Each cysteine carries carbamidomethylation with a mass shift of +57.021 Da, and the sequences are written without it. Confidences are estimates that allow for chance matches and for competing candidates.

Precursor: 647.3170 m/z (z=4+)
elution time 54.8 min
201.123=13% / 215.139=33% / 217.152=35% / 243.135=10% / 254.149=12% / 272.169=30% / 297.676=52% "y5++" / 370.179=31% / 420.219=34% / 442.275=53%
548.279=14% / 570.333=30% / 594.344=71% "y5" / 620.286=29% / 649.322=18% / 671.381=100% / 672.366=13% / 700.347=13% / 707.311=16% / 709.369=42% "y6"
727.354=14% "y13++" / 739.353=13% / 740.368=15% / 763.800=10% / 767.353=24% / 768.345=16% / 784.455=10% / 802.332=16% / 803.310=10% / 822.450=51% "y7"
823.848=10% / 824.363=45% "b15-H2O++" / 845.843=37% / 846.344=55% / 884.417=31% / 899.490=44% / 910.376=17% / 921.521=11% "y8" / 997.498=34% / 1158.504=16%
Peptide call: EGLM[+15.9949]TTIHAYTGDQMVLDGPHRK
Conf.: 55%
Close rivals: anything else, probability 45%
Likely also present: TFHTGGVASNADITQGLPR (3+), giving 272.169 [y2]; 442.275 [y4]; 570.333 [y5]; 671.381 [y6]; 899.490 [y8]; 1158.504 [b12]

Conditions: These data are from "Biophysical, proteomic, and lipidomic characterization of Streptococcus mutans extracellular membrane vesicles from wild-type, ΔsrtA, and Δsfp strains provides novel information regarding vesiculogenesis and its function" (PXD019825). The sample originates from Streptococcus mutans serotype C. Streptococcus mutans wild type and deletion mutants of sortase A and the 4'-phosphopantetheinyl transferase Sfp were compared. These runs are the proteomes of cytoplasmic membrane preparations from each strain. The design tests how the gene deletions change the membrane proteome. Conditions of this sample: material: cytoplasmic membrane; medium: Terleckyj defined medium; genotype: srtA deletion. Proteolysis: trypsin. Data acquired on Q Exactive HF.